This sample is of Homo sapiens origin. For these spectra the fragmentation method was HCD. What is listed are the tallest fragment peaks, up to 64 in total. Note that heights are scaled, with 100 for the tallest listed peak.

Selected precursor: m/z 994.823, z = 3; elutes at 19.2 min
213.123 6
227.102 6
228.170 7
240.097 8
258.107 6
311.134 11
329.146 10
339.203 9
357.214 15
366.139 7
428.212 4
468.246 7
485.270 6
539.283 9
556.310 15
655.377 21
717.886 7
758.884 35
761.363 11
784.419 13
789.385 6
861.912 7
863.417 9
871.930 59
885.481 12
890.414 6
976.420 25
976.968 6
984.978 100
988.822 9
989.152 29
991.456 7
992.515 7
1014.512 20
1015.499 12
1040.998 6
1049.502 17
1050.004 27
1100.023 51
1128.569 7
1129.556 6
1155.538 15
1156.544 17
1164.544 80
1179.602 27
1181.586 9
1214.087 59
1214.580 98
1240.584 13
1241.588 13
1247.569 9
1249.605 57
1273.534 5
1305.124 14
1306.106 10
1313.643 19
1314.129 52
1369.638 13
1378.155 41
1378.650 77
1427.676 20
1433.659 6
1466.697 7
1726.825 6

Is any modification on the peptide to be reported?
No modification to report.

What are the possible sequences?
KVEQAVETEPEPELRQQTEWQSGQR, probability 0.99

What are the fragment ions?
  761.363 y6
  890.414 y7
  991.456 y8
  1247.569 y10
  758.884 y12²⁺
  871.930 y14²⁺
  984.978 y16²⁺
  1049.502 y17²⁺
  1100.023 y18²⁺
  1164.544 y19²⁺
  1214.087 y20²⁺
  1249.605 y21²⁺
  1313.643 y22²⁺
  1378.155 y23²⁺
  1427.676 y24²⁺
  228.170 b2
  357.214 b3
  485.270 b4
  556.310 b5
  655.377 b6
  784.419 b7
  885.481 b8
  1014.512 b9
  1240.584 b11
  1466.697 b13
  863.417 y14-NH3²⁺
  1040.998 y17-NH3²⁺
  1155.538 y19-H2O²⁺
  1305.124 y22-NH3²⁺
  1369.638 y23-NH3²⁺
  339.203 b3-H2O
  468.246 b4-NH3
  539.283 b5-NH3
  988.822 precursor-H2O³⁺
  989.152 precursor-NH3³⁺
  227.102 internal-EP
  240.097 internal-EQ-H2O
  258.107 internal-EQ
  311.134 internal-EQA-H2O
  329.146 internal-EQA
  428.212 internal-VEQA
  1050.004 y17²⁺ isotope
  1214.580 y20²⁺ isotope
  1241.588 b11 isotope
  1378.650 y23²⁺ isotope

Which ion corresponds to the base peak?
m/z 984.978 corresponds to y16²⁺, i.e. the last 16 residues (PEPELRQQTEWQSGQR), charge 2+.

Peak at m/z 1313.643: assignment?
That peak, m/z 1313.643, is y22²⁺: the last 22 residues (QAVETEPEPELRQQTEWQSGQR), charge 2+.

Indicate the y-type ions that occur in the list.
y6, y7, y8, y10, y12, y14, y16, y17, y18, y19, y20, y21, y22, y23 and y24.

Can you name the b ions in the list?
b2, b3, b4, b5, b6, b7, b8, b9, b11 and b13.